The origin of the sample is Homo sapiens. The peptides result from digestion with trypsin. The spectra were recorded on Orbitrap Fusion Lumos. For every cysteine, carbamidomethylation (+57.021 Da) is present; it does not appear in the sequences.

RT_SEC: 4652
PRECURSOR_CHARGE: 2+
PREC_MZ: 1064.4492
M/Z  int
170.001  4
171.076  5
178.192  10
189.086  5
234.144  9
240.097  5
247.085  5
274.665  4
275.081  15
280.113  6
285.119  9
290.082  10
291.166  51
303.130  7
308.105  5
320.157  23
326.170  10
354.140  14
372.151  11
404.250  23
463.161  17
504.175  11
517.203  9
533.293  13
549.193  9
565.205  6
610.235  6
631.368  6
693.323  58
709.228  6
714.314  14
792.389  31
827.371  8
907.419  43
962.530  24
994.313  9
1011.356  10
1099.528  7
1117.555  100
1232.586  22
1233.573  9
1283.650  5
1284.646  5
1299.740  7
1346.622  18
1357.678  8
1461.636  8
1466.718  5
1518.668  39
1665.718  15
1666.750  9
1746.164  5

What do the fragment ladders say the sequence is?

The precursor appears at m/z 1064.4492 with charge 2+; its neutral mass is 2126.884 Da.

y ladder, starting at 19.018 for water plus a proton, read from the C-terminus:
y2 234.144: +215.126 = perhaps K + S (order unknown)
y3 291.166: +57.022 = G
y4 404.250: +113.084 = L/I
y5 533.293: +129.043 = E
y6 693.323: +160.030 = C(+57.02)
y7 792.389: +99.066 = V
y8 907.419: +115.030 = D
y10 1117.555: +210.136 = perhaps L/I + P (order unknown)
y11 1232.586: +115.031 = D
y12 1346.622: +114.036 = N
y13 1461.636: +115.014 = D
y14 1518.668: +57.032 = G
Last y -> MH+ (whole peptide): 609.22 = residues not identified by this step

Series: b; read from: N-terminus; start: a proton (1.007):
b2 189.086: +188.079 = perhaps G + M, or S + T (order unknown)
b3 303.130: +114.044 = N
b4 463.161: +160.031 = C(+57.02)
b5 610.235: +147.074 = F
b ion 1011.356: +401.121 = residues not identified by this step

Partial sequence: (188.079 Da)NCFGDND(210.136 Da)DVCELG(215.126 Da). Read L as L or I.

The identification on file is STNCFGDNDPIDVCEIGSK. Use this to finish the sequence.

- ST: calculated 188.080, observed 188.079
- PI: calculated 210.137, observed 210.136
- SK: calculated 215.127, observed 215.126
Its calculated mass is 2126.888 Da, and the precursor gives 2126.884.

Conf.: 99%
Fragment assignments:
234.144 y2 +SK
291.166 y3 +G
404.250 y4 +I
533.293 y5 +E
693.323 y6 +C
792.389 y7 +V
907.419 y8 +D
1117.555 y10 +PI
1232.586 y11 +D
1346.622 y12 +N
1461.636 y13 +D
1518.668 y14 +G
189.086 b2 +ST
303.130 b3 +N
463.161 b4 +C
610.235 b5 +F
1011.356 b9
171.076 b2-H2O
285.119 b3-H2O
994.313 b9-NH3
247.085 NC-CO internal
275.081 NC internal
280.113 CF-CO internal
290.082 CE internal
308.105 CF internal
326.170 DPI internal
504.175 DVCE internal
714.314 PIDVCE internal